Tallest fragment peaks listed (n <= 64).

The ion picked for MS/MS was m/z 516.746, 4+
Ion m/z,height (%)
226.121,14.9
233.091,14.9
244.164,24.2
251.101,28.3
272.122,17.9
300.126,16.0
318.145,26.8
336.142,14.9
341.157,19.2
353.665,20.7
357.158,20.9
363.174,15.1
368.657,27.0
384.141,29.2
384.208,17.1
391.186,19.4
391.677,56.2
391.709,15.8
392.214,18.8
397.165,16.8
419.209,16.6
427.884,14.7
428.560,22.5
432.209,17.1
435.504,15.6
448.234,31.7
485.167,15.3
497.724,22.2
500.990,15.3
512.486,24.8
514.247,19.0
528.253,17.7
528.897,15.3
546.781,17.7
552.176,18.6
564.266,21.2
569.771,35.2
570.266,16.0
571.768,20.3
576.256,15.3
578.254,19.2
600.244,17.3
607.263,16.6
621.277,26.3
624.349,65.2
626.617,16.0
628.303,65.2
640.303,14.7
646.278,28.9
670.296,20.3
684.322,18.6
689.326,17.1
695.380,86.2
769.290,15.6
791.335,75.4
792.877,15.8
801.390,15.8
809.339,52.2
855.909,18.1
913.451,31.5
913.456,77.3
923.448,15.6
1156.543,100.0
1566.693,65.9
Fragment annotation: no assignments
Suggested sequence: not identified
Measured neutral mass: 2062.955 Da

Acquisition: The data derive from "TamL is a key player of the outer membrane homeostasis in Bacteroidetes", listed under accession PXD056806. The sample was sourced from Flavobacterium johnsoniae. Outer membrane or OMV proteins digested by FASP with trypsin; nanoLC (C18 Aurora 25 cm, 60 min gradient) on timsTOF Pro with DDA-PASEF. Recorded for this sample: medium: CYE medium. Cleavage enzyme: trypsin. Spectra were acquired on timsTOF Pro.